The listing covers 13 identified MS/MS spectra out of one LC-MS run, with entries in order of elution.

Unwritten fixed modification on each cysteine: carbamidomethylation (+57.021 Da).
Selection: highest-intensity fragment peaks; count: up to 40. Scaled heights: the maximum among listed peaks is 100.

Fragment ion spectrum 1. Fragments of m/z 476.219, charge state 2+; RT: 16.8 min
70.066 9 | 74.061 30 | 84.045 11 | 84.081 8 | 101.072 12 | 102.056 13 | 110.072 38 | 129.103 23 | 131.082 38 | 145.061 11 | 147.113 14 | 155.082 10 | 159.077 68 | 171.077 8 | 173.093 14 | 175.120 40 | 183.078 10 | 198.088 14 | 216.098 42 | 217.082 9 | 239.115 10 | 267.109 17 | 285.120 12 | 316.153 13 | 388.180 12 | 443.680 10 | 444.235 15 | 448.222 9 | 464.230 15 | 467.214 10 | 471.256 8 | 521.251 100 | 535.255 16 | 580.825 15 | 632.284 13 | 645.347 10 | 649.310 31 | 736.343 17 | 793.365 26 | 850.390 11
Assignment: TGGSQGGTMR
ID confidence: very high, 99%
Protein: Cytochrome c peroxidase, mitochondrial (Esi_0009_0009, D8LTK5)
Location: 132-141
Stretches of unproven order: G7-M9
Fragment assignments:
| m/z | ion |
|---|---|
| 175.12 | y1 |
| 464.23 | y4 |
| 521.25 | y5 |
| 649.31 | y6 |
| 736.34 | y7 |
| 793.37 | y8 |
| 850.39 | y9 |
| 159.08 | b2 |
| 216.10 | b3 |
| 632.28 | y6-17 |
| 316.15 | y6-18^2 |
| 388.18 | y8-18^2 |
| 198.09 | b3-18 |
| 285.12 | b4-18 |
| 74.06 | a1 |
| 131.08 | a2 |
| 467.21 | prec-18^2 |
| 145.06 | GS internal |
| 84.05 | imm. Q-17 |
| 101.07 | imm. Q |

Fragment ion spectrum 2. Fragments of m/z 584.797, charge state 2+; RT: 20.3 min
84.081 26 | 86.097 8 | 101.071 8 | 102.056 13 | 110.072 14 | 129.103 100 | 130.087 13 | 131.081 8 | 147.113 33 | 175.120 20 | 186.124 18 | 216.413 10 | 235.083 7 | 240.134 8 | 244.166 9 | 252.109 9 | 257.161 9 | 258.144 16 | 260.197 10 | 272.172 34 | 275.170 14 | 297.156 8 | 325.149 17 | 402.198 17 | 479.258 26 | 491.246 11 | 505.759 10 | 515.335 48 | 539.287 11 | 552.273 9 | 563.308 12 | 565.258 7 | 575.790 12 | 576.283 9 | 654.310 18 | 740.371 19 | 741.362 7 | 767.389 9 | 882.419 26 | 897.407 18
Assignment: TGKDIYSEQK
ID confidence: very high, 99%
Protein: Heat shock protein 40 (Hsp, D8LFN1)
Location: 367-376
Stretches of unproven order: T1-G2, S7-E8
Fragment assignments:
| m/z | ion |
|---|---|
| 147.11 | y1 |
| 275.17 | y2 |
| 491.25 | y4 |
| 654.31 | y5 |
| 767.39 | y6 |
| 882.42 | y7 |
| 505.76 | y8^2 |
| 402.20 | b4 |
| 258.14 | b5^2 |
| 129.10 | y1-18 |
| 130.09 | y1-17 |
| 257.16 | y2-18 |
| 131.08 | a2 |
| 575.79 | prec-18^2 |
| 576.28 | prec-17^2 |
| 84.08 | imm. K-17 |
| 86.10 | imm. L/I |
| 101.07 | imm. Q |
| 102.06 | imm. E |

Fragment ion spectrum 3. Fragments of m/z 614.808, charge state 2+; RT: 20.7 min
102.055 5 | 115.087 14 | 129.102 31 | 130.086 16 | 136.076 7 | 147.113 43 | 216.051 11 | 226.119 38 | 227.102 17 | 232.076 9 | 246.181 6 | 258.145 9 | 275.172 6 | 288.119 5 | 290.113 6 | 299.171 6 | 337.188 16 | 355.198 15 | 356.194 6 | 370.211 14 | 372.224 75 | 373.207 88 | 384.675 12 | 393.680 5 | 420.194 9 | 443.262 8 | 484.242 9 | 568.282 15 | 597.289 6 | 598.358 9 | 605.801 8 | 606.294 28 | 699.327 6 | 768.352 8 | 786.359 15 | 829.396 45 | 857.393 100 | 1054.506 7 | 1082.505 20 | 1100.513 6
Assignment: RAPNEMSAPQK
ID confidence: very high, 99%
Protein: Proteasome subunit alpha type (Esi_0022_0053, D8LID9)
Location: 51-61
Stretches of unproven order: R1-E5
Fragment assignments:
| m/z | ion |
|---|---|
| 147.11 | y1 |
| 275.17 | y2 |
| 372.22 | y3 |
| 443.26 | y4 |
| 568.28 | b5 |
| 699.33 | b6 |
| 786.36 | b7 |
| 393.68 | b7^2 |
| 857.39 | b8 |
| 1082.51 | b10 |
| 129.10 | y1-18 |
| 130.09 | y1-17 |
| 258.15 | y2-17 |
| 355.20 | y3-17 |
| 1054.51 | y10-18 |
| 768.35 | b7-18 |
| 384.68 | b7-18^2 |
| 420.19 | b8-18^2 |
| 829.40 | a8 |
| 605.80 | prec-18^2 |
| 606.29 | prec-17^2 |
| 226.12 | PQ internal |
| 102.06 | imm. E |

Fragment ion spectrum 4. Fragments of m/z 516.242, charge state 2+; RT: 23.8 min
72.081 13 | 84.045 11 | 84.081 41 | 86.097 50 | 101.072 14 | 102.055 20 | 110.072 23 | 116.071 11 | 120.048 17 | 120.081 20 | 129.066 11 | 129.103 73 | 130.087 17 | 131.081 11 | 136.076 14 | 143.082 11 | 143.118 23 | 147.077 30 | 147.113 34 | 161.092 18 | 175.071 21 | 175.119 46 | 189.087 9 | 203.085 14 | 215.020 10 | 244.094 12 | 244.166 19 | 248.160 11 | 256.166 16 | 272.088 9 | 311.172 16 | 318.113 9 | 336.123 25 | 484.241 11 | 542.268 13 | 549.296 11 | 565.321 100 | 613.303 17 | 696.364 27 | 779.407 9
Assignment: STM(+15.99)MPGVHR
ID confidence: very high, 99%
Protein: ribose-phosphate diphosphokinase (Esi_0252_0005, D7FTL1)
Location: 118-126
Stretches of unproven order: S1-T2, P5-H8
Fragment assignments:
| m/z | ion |
|---|---|
| 175.12 | y1 |
| 565.32 | y5 |
| 696.36 | y6 |
| 189.09 | b2 |
| 336.12 | b3 |
| 318.11 | b3-18 |
| 161.09 | a2 |
| 484.24 | prec-64^2 |
| 72.08 | imm. V |
| 110.07 | imm. H |

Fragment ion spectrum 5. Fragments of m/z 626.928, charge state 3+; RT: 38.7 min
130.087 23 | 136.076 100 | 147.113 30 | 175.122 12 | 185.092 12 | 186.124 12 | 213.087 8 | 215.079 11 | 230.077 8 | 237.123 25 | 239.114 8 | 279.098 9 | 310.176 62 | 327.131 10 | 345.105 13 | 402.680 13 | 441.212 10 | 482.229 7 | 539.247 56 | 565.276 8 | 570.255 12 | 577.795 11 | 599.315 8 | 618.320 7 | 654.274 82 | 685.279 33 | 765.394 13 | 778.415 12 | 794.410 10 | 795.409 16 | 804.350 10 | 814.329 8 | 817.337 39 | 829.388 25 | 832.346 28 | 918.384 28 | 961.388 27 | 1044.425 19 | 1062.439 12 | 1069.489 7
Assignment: TTTHEDFETYDGGDYK
ID confidence: very high, 99%
Protein: Binding (Esi_0064_0015, D8LR87)
Location: 2-17
Stretches of unproven order: T1-H4, G13-D14
Fragment assignments:
| m/z | ion |
|---|---|
| 147.11 | y1 |
| 310.18 | y2 |
| 482.23 | y4 |
| 539.25 | y5 |
| 654.27 | y6 |
| 817.34 | y7 |
| 918.38 | y8 |
| 441.21 | b4 |
| 570.26 | b5 |
| 685.28 | b6 |
| 832.35 | b7 |
| 961.39 | b8 |
| 1062.44 | b9 |
| 130.09 | y1-17 |
| 185.09 | b2-18 |
| 1044.43 | b9-18 |
| 804.35 | a7 |
| 230.08 | DGG internal |
| 239.11 | TH internal |
| 279.10 | YD internal |
| 345.11 | DGGD internal |
| 136.08 | imm. Y |

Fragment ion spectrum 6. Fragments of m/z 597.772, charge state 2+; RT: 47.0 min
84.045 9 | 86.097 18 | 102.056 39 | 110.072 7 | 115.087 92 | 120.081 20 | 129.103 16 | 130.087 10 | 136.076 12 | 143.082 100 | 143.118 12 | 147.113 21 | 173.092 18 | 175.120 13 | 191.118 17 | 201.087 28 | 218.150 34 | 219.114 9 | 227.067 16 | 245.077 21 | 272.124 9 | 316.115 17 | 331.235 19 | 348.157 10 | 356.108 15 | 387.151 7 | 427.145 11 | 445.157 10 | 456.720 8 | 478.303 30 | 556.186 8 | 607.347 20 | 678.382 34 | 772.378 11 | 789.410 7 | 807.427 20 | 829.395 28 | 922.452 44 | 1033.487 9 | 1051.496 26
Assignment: AFM(+15.99)GPAQWDR
ID confidence: high, 90%
Protein: PhoD-like phosphatase metallophosphatase domain-containing protein (Esi_0166_0065, D7FMC9)
Location: 262-271
Stretches of unproven order: A1-F2, P5-D9
Fragment assignments:
| m/z | ion |
|---|---|
| 175.12 | y1 |
| 772.38 | y6 |
| 829.40 | y7 |
| 219.11 | b2 |
| 191.12 | a2 |
| 84.05 | imm. Q-17 |
| 120.08 | imm. F |

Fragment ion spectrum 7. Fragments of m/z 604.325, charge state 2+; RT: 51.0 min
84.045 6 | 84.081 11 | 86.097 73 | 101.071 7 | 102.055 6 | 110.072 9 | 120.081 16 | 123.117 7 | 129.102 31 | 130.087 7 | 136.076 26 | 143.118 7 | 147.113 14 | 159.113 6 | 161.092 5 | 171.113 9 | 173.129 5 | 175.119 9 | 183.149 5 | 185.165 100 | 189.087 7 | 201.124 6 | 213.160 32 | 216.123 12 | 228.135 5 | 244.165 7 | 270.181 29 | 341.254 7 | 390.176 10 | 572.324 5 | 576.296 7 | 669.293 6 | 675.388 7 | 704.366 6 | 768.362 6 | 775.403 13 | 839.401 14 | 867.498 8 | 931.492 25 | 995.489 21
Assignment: VIGVAVM(+15.99)M(+15.99)LDK
ID confidence: very high, 99%
Protein: Globin domain-containing protein (Esi_0341_0029, D7FYD1)
Location: 64-74
Stretches of unproven order: V1-I2, M7-D10
Fragment assignments:
| m/z | ion |
|---|---|
| 147.11 | y1 |
| 669.29 | y5 |
| 768.36 | y6 |
| 839.40 | y7 |
| 995.49 | y9 |
| 213.16 | b2 |
| 270.18 | b3 |
| 129.10 | y1-18 |
| 130.09 | y1-17 |
| 704.37 | y6-64 |
| 775.40 | y7-64 |
| 931.49 | y9-64 |
| 185.17 | a2 |
| 572.32 | prec-64^2 |
| 143.12 | IG-28 internal |
| 171.11 | IG internal |
| 228.14 | GVA internal |
| 84.08 | imm. K-17 |
| 86.10 | imm. L/I |

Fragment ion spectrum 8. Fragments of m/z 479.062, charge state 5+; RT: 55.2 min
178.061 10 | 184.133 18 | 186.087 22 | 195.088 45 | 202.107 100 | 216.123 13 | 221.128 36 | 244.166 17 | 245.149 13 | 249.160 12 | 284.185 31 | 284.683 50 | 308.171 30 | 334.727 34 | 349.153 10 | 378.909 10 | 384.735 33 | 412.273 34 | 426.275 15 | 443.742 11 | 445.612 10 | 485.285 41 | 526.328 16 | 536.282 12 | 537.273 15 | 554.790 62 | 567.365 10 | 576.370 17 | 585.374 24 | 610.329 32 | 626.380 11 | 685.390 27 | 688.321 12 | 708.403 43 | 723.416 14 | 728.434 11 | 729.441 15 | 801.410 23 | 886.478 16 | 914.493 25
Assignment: GHLLTVTRDDLVGQYIGHTAPK
ID confidence: high, 90%
Protein: CbbX (cbbX, D1J7C8)
Location: 107-128
Stretches of unproven order: G1-H2, L4-D10, L11-V12, G13-Q14, G17-A20, P21-K22
Fragment assignments:
| m/z | ion |
|---|---|
| 244.17 | y2 |
| 610.33 | y6 |
| 723.42 | y7 |
| 886.48 | y8 |
| 443.74 | y8^2 |
| 536.28 | y10^2 |
| 195.09 | b2 |
| 308.17 | b3 |
| 554.79 | b10^2 |
| 349.15 | GQY internal |

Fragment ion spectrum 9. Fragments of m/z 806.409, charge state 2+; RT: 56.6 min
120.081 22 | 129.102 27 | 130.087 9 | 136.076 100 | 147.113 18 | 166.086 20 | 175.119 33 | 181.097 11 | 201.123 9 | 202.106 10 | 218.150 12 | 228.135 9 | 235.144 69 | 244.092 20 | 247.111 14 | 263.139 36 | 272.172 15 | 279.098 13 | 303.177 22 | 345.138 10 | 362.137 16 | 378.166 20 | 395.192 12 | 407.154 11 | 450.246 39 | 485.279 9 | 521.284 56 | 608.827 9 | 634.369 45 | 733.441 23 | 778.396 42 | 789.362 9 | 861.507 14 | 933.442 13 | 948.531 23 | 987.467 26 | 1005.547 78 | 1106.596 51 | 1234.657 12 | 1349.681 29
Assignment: VYDQTGSQVLAFQR
ID confidence: very high, 99%
Protein: Phospholipid scramblase (Esi_0086_0057, D7G7Z9)
Location: 366-379
Stretches of unproven order: V1-Y2, S7-Q8
Fragment assignments:
| m/z | ion |
|---|---|
| 175.12 | y1 |
| 303.18 | y2 |
| 450.25 | y3 |
| 521.28 | y4 |
| 634.37 | y5 |
| 733.44 | y6 |
| 948.53 | y8 |
| 1005.55 | y9 |
| 1106.60 | y10 |
| 1234.66 | y11 |
| 1349.68 | y12 |
| 263.14 | b2 |
| 378.17 | b3 |
| 608.83 | y11-18^2 |
| 235.14 | a2 |
| 228.14 | QV internal |
| 244.09 | DQ internal |
| 279.10 | YD internal |
| 345.14 | DQT internal |
| 407.15 | YDQ internal |
| 120.08 | imm. F |
| 136.08 | imm. Y |

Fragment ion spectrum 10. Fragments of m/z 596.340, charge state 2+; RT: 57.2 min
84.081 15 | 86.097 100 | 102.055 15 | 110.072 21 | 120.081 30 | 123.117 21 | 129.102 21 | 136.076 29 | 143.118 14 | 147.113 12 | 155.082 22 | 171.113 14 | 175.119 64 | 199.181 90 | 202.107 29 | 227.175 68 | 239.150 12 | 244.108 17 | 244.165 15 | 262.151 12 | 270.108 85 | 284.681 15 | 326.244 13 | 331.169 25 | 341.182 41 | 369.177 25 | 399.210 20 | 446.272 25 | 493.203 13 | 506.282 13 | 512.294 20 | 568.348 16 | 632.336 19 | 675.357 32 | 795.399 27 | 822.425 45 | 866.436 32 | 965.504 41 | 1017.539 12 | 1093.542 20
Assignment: LIVAYADGTIR
ID confidence: very high, 99%
Protein: Serine-threonine kinase receptor-associated protein (EIF3i, D8LIC2)
Location: 164-174
Stretches of unproven order: A6-D7, G8-I10
Fragment assignments:
| m/z | ion |
|---|---|
| 175.12 | y1 |
| 446.27 | y4 |
| 632.34 | y6 |
| 795.40 | y7 |
| 866.44 | y8 |
| 965.50 | y9 |
| 227.18 | b2 |
| 326.24 | b3 |
| 199.18 | a2 |
| 143.12 | VA-28 internal |
| 171.11 | VA internal |
| 86.10 | imm. L/I |
| 136.08 | imm. Y |

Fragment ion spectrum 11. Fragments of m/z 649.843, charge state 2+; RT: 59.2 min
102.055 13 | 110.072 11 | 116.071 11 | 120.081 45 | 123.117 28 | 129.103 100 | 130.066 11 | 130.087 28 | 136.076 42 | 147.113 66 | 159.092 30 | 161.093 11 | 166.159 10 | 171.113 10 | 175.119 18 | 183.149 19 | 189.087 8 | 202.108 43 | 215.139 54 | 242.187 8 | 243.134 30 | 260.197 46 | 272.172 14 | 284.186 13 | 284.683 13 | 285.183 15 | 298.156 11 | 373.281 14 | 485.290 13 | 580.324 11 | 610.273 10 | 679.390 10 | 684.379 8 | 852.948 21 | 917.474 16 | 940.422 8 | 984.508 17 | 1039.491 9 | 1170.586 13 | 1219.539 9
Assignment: KWADEYFVIK
ID confidence: very high, 99%
Protein: coproporphyrinogen oxidase (CPX1, D7FL60)
Location: 248-257
Stretches of unproven order: A3-F7
Fragment assignments:
| m/z | ion |
|---|---|
| 147.11 | y1 |
| 260.20 | y2 |
| 984.51 | y8 |
| 1170.59 | y9 |
| 940.42 | b7 |
| 1039.49 | b8 |
| 129.10 | y1-18 |
| 130.09 | y1-17 |
| 242.19 | y2-18 |
| 298.16 | b2-17 |
| 102.06 | imm. E |
| 120.08 | imm. F |
| 136.08 | imm. Y |
| 159.09 | imm. W |

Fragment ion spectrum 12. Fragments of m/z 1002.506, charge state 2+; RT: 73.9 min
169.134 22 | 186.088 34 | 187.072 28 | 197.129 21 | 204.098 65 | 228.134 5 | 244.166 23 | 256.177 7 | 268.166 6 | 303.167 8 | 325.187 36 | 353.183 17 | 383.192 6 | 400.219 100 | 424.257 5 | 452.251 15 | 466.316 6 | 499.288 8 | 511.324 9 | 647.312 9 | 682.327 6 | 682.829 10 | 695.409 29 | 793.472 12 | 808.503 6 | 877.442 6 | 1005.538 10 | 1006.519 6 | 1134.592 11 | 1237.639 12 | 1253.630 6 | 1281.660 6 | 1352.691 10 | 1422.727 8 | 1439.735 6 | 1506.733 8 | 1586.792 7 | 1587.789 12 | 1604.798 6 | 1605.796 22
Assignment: GPPTPDLGAAGASAEAAAVPVQG
ID confidence: high, 90%
Protein: Proteasome subunit beta (Esi_0014_0173, D8LF06)
Location: 196-218
Stretches of unproven order: G1-T4, P5-A10, G11-A18, Q22-G23
Fragment assignments:
| m/z | ion |
|---|---|
| 204.10 | y2 |
| 303.17 | y3 |
| 400.22 | y4 |
| 499.29 | y5 |
| 353.18 | b4 |
| 877.44 | b10 |
| 1604.80 | b19 |
| 186.09 | y2-18 |
| 187.07 | y2-17 |
| 383.19 | y4-17 |
| 1422.73 | y17-17 |
| 1586.79 | b19-18 |
| 325.19 | a4 |
| 169.13 | VP-28 internal |
| 197.13 | VP internal |
| 228.13 | VQ internal |
| 268.17 | AVP internal |
| 424.26 | VPVQ internal |
| 1587.79 | b19-18 iso1 |

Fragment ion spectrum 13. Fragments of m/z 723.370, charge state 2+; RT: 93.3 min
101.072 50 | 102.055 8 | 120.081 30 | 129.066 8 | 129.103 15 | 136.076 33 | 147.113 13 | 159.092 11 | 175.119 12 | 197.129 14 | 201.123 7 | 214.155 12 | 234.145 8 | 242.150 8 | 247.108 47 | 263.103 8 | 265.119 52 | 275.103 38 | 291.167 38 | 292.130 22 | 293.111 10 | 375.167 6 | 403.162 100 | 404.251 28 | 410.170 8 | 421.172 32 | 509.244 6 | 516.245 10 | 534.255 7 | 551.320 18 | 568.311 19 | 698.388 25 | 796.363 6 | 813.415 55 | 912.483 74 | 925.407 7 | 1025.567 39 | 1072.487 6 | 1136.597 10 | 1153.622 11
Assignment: EYQIVDFFLGSK
ID confidence: very high, 99%
Protein: Small ribosomal subunit protein uS5 (Esi_0345_0012, D7FYI4)
Location: 87-98
Stretches of unproven order: E1-Y2
Fragment assignments:
| m/z | ion |
|---|---|
| 147.11 | y1 |
| 234.15 | y2 |
| 291.17 | y3 |
| 404.25 | y4 |
| 551.32 | y5 |
| 698.39 | y6 |
| 813.42 | y7 |
| 912.48 | y8 |
| 1025.57 | y9 |
| 1153.62 | y10 |
| 293.11 | b2 |
| 421.17 | b3 |
| 534.26 | b4 |
| 129.10 | y1-18 |
| 1136.60 | y10-17 |
| 568.31 | y10-18^2 |
| 275.10 | b2-18 |
| 403.16 | b3-18 |
| 516.25 | b4-18 |
| 102.06 | a1 |
| 265.12 | a2 |
| 214.16 | QI-28 internal |
| 242.15 | QI internal |
| 263.10 | DF internal |
| 292.13 | YQ internal |
| 410.17 | DFF internal |
| 509.24 | VDFF internal |
| 101.07 | imm. Q |
| 120.08 | imm. F |
| 136.08 | imm. Y |

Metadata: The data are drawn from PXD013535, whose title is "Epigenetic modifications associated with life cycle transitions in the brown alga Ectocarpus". The sample was sourced from Ectocarpus siliculosus. The study surveys histone post-translational modifications in the brown alga Ectocarpus by mass spectrometry of gel-purified histones. It combines this census with ChIP-seq and RNA-seq of sporophyte and gametophyte generations to relate histone marks to generation-biased gene expression. The deposited runs are identification runs. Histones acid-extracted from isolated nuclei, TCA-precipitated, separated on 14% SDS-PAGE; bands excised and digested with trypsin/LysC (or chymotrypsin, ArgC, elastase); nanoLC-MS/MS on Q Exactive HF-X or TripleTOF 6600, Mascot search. Sample details: strain: Ec32; material: histones from isolated nuclei; extract: acid-extracted histones, SDS-PAGE gel band, protease digest. Digested with trypsin. Tandem mass spectra were obtained on Q Exactive HF-X by means of HCD fragmentation.